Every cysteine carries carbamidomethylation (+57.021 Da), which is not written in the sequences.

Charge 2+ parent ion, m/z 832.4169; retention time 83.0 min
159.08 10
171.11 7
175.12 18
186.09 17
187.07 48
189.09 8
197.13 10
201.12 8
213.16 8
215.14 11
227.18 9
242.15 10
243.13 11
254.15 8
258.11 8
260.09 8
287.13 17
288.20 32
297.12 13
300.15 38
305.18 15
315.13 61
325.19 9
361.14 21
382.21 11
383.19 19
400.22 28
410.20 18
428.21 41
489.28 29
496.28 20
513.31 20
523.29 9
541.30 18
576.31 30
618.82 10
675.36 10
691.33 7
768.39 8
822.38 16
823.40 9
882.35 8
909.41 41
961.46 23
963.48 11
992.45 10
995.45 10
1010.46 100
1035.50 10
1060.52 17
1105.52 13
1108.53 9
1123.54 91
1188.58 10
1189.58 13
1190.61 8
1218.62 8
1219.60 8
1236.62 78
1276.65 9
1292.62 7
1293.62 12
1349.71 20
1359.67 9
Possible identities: {"GAGEILLTSMDRDGTK": "firm, 99%"}
Modifications: none | Chemical formula: C68H118N20O26S | Theoretical neutral mass: 1662.8247 Da | Precursor error: -3.3 ppm | Explained intensity: 69% | Bonds covered: 11 of 15 | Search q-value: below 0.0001 | Protein match: Imidazole glycerol phosphate synthase subunit HisF (hisF, Q5LU99) | Position in protein: 165-180 | Residues whose order the peaks leave open: G1-A2, R12-D13, G14-K16
Fragment ions: internal-GT = 159.08; b3 = 186.09; internal-GE = 187.07; internal-TS = 189.09; internal-LT-H2O = 197.13; internal-LT = 215.14; internal-IL = 227.18; internal-EI = 243.13; internal-AGE = 258.11; a4 = 287.13; b4-H2O = 297.12; internal-GEI = 300.15; y3 = 305.18; b4 = 315.13; a5 = 400.22; b5-H2O = 410.20; b5 = 428.21; a6 = 513.31; b6-H2O = 523.29; b6 = 541.30; y5 = 576.31; y11²⁺ = 618.82; y12²⁺ = 675.36; y6 = 691.33; y14²⁺ = 768.39; y7 = 822.38; y8 = 909.41; y9-H2O = 992.45; y9 = 1010.46; y10 = 1123.54; y11-H2O = 1218.62; y11-NH3 = 1219.60; y11 = 1236.62; y12 = 1349.71

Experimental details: Organisms in this study: Alteromonas macleodii and Ruegeria pomeroyi DSS-3. The sample: strain: DSS-3; material: cells; medium: acetate. Proteins were subjected to digestion with trypsin. The data come from Orbitrap Fusion.